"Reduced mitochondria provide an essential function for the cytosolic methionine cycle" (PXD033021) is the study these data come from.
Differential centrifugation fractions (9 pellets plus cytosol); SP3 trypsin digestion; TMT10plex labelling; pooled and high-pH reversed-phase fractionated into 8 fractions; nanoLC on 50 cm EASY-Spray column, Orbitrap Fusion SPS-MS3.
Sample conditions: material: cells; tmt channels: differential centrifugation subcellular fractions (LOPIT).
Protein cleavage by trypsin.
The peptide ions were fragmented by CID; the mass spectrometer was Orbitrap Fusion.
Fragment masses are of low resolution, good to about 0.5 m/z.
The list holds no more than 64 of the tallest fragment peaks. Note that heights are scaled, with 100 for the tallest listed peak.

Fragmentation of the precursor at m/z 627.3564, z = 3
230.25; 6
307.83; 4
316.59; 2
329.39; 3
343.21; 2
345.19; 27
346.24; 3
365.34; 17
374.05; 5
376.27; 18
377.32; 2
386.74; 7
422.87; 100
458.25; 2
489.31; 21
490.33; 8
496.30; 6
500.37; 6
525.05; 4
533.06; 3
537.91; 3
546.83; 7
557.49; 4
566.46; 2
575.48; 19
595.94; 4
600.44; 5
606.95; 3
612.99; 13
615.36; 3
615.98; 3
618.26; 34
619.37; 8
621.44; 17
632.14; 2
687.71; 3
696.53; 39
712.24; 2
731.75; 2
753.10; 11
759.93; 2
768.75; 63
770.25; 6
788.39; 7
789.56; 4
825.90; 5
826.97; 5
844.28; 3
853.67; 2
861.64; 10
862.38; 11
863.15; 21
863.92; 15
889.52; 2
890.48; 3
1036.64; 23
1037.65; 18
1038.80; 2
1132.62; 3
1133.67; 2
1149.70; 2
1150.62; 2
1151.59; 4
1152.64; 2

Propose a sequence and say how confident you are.
[TMT6plex]-DLRDDFTGIELK[TMT6plex], probability 99%

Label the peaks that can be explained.
  345.19 b1
  365.34 b4^2
  376.27 y1
  377.32 y1 M+1
  422.87 b5^2
  458.25 b2
  489.31 y2
  490.33 y2 M+1
  496.30 b6^2
  546.83 b7^2
  575.48 b8^2
  600.44 y3-H2O
  618.26 y3
  619.37 y3 M+1
  621.44 parent-H2O^3
  696.53 b10^2
  753.10 b11^2
  768.75 y11^2
  788.39 y5
  789.56 y5 M+1
  889.52 y6
  1036.64 y7
  1037.65 y7 M+1
  1151.59 y8
  1152.64 y8 M+1

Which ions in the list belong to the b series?
b1, b2, b4, b5, b6, b7, b8, b10 and b11.